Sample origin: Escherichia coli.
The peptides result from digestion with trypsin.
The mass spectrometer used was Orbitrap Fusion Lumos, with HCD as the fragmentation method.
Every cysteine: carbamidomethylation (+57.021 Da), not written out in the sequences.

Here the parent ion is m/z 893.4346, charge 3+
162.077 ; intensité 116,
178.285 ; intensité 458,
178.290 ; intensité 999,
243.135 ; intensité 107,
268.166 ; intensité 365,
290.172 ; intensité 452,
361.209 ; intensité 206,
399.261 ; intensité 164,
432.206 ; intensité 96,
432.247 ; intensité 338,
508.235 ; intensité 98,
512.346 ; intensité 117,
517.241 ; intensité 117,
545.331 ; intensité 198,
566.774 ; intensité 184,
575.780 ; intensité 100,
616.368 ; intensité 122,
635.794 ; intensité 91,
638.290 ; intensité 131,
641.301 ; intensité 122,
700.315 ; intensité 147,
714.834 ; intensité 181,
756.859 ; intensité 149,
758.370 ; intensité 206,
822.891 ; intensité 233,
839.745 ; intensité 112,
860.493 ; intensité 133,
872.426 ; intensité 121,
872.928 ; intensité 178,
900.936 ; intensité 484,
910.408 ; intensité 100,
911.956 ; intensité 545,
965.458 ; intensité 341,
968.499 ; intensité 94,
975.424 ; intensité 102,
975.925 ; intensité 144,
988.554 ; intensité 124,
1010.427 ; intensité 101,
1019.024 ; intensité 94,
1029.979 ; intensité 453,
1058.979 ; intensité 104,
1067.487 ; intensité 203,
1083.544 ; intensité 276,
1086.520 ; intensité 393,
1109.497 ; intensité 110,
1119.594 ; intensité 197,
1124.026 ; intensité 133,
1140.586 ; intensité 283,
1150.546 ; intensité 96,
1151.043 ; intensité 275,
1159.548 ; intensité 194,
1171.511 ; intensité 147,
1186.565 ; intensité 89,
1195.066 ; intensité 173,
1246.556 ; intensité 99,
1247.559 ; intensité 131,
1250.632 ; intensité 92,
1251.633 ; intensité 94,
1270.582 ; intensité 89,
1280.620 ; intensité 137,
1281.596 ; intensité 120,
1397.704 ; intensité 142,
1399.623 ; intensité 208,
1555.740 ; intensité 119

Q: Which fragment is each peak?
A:
y1+	162.08
y2+	290.17
y3+	361.21
y4+	432.25
y5+	545.33
y6+	616.37
y8+	860.49
y9+	988.55
y10+	1119.59
y11+	1250.63
y12+	1397.70
b6+	638.29
b9++	432.21
b12+	1150.55
b12++	575.78
b13+	1281.60
b13++	641.30
b14++	714.83
b18++	975.42
b20++	1067.49
b21++	1124.03
b22++	1159.55
b23++	1195.07
b11-H2O++	517.24
b12-H2O++	566.77
b20-NH3++	1058.98
b22-NH3++	1151.04
b18++ M+1	975.93
y11+ M+1	1251.63

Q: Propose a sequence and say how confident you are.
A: SIGHQDPGATSVMFMMQMLALAAKE(me) [85%]

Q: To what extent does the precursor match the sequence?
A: Computed m/z 893.4318, giving +3.1 ppm error.

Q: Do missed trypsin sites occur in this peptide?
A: The sequence shows 1: after K24.

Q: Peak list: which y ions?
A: y1, y2, y3, y4, y5, y6, y8, y9, y10, y11 and y12.

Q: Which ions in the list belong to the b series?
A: b6, b9, b12, b13, b14, b18, b20, b21, b22 and b23.